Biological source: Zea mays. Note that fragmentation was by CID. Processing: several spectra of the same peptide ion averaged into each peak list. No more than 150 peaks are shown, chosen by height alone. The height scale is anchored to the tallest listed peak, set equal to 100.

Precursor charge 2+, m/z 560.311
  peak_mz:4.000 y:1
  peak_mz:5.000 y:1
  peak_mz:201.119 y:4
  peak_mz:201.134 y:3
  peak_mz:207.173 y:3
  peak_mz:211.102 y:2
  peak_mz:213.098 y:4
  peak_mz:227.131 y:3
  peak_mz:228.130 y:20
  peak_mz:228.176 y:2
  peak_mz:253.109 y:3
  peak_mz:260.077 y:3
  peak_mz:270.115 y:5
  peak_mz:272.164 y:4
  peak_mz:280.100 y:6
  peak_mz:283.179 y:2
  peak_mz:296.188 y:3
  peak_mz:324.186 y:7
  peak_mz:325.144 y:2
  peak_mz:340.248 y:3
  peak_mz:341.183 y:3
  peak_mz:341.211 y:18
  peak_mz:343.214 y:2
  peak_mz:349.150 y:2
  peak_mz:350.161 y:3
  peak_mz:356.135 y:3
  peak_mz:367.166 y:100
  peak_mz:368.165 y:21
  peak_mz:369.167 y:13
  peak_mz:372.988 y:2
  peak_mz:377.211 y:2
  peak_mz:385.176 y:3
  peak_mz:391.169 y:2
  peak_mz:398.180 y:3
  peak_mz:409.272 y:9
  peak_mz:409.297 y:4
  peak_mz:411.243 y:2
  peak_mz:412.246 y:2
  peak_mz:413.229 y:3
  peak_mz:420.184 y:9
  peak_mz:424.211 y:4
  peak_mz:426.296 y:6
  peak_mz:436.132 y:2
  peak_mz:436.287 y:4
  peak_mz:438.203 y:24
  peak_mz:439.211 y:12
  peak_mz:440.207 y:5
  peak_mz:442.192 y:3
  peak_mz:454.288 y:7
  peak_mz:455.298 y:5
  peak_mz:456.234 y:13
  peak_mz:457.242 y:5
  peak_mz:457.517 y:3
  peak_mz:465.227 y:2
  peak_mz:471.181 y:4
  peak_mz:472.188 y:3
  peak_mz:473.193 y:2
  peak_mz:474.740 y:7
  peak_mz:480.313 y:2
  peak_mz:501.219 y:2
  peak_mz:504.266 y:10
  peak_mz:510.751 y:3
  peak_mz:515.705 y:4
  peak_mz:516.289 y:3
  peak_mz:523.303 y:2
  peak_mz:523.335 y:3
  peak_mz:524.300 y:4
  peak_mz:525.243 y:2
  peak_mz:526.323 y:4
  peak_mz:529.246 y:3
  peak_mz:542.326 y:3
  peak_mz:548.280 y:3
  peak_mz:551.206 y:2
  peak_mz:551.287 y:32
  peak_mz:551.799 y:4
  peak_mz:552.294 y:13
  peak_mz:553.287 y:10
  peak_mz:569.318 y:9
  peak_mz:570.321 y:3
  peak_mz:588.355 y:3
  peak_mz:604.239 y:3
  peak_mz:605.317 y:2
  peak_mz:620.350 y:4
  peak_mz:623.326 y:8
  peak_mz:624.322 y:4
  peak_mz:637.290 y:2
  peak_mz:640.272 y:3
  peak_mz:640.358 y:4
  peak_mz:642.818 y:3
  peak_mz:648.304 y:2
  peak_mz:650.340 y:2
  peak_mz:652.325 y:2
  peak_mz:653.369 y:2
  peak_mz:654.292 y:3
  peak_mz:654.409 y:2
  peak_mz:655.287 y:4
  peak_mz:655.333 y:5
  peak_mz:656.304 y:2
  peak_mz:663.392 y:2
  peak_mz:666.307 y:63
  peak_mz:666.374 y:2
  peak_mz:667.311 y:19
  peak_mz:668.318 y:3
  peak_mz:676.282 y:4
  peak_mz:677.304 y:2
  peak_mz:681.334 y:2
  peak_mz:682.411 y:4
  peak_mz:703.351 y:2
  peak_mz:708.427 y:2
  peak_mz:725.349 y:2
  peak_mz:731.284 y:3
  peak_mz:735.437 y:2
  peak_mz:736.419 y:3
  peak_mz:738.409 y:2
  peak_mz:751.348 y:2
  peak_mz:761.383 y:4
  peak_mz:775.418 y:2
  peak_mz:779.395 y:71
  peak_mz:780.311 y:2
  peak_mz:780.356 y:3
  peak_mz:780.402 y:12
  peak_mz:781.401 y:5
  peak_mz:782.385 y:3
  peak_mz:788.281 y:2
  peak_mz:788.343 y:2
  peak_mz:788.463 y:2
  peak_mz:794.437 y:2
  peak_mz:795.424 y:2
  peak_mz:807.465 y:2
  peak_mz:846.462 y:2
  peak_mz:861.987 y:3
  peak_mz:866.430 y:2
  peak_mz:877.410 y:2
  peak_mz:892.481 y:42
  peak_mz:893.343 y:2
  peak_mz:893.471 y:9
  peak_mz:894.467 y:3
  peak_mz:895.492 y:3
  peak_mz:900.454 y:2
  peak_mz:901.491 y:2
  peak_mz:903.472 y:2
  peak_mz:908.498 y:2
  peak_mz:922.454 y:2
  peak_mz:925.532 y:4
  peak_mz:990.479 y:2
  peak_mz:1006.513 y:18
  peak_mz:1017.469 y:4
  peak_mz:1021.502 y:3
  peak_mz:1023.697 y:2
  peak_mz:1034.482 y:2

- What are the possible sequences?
  LNLLDLAPGGH
ID confidence: firm

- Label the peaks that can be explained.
  213.098 = y2 +GH, 270.115 = y3 +G, 367.166 = y4 +P, 438.203 = y5 +A, 551.287 = y6 +L, 666.307 = y7 +D, 779.395 = y8 +L, 892.481 = y9 +L, 1006.513 = y10 +N, 228.130 = b2 +LN, 341.211 = b3 +L, 454.288 = b4 +L, 569.318 = b5 +D, 682.411 = b6 +L, 648.304 = y7-H2O, 761.383 = y8-H2O, 211.102 = b2-NH3, 324.186 = b3-NH3, 436.287 = b4-H2O, 735.437 = b7-H2O, 736.419 = b7-NH3, 426.296 = a4, 654.409 = a6, 551.799 = precursor-NH3 2+, 413.229 = internal-LDLA, 456.234 = internal-NLLD, 368.165 = y4 iso1, 439.211 = y5 iso1, 440.207 = y5 iso2, 457.242 = internal-NLLD iso1, 552.294 = y6 iso1, 570.321 = b5 iso1, 667.311 = y7 iso1, 668.318 = y7 iso2, 780.402 = y8 iso1, 781.401 = y8 iso2, 893.471 = y9 iso1, 894.467 = y9 iso2

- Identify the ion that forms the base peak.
  The identity of the m/z 367.166 peak is y4: the last 4 residues (PGGH), charge 1+.